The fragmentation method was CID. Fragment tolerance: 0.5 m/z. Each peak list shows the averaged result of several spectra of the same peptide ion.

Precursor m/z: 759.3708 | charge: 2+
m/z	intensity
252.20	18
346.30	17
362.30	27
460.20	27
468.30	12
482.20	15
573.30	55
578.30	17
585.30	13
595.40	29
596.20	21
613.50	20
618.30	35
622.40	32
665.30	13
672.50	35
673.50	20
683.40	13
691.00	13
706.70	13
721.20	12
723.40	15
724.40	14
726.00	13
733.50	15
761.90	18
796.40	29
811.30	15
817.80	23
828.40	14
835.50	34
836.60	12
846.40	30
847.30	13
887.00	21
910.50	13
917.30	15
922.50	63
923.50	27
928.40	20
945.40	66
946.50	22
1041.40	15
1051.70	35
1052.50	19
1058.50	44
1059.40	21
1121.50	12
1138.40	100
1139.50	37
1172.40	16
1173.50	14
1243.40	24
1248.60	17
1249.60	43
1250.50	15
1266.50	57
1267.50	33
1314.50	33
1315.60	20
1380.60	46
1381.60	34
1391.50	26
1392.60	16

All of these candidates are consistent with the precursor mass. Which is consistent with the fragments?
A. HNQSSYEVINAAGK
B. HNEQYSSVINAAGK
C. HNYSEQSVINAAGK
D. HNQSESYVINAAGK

Candidate D: HNQSESYVINAAGK. How many b and y ions does each candidate match? 17 for A, 15 for B, 16 for C and 21 for D.

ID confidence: confident, 99%
Peak labels: {"346.30": "y4", "460.20": "y5", "573.30": "y6", "672.50": "y7", "835.50": "y8", "922.50": "y9", "1051.70": "y10", "1138.40": "y11", "1266.50": "y12", "1380.60": "y13", "691.00": "y13^2+", "252.20": "b2", "683.40": "b6", "846.40": "b7", "945.40": "b8", "1058.50": "b9", "1172.40": "b10", "1243.40": "b11", "622.40": "b11^2+", "1314.50": "b12", "1121.50": "y11-NH3", "1248.60": "y12-H2O", "362.30": "b3-H2O", "578.30": "b5-H2O", "665.30": "b6-H2O", "828.40": "b7-H2O", "928.40": "b8-NH3", "1041.40": "b9-NH3", "673.50": "y7 isotope", "836.60": "y8 isotope", "847.30": "b7 isotope", "923.50": "y9 isotope", "946.50": "b8 isotope", "1052.50": "y10 isotope", "1059.40": "b9 isotope", "1139.50": "y11 isotope", "1173.50": "b10 isotope", "1267.50": "y12 isotope", "1315.60": "b12 isotope", "1381.60": "y13 isotope"}